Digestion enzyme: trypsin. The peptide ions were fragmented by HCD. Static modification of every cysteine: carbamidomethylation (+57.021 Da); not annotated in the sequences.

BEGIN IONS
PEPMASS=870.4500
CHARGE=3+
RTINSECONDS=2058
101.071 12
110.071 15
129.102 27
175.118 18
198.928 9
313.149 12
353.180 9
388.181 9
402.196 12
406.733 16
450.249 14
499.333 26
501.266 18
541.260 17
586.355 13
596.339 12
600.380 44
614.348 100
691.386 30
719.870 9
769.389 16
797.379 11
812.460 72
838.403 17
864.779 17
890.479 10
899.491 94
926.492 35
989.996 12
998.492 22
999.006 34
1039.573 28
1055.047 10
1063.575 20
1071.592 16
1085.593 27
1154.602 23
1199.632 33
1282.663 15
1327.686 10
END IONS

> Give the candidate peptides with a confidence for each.
KGTDVLPSQIDQQNSVSPDTPVRK
Estimated confidence: 0.99

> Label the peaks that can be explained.
immonium Q 101.071 | y1-H2O 129.102 | internal PSQ 313.149 | internal NSVS 388.181 | b4 402.196 | y7 2+ 406.733 | y8 2+ 450.249 | y4 499.333 | b5 501.266 | internal PSQID 541.260 | a6 586.355 | b6-H2O 596.339 | y5 600.380 | b6 614.348 | y13-NH3 2+ 719.870 | y7 812.460 | precursor-NH3 3+ 864.779 | y8 899.491 | b9 926.492 | y18-NH3 2+ 989.996 | b10 1039.573 | y19 2+ 1055.047 | y10 1085.593 | b11 1154.602 | y11 1199.632 | b12 1282.663 | y12 1327.686

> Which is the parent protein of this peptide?
Ligand-dependent nuclear receptor-interacting factor 1 (LRIF1, Q5T3J3), residues 370 to 393.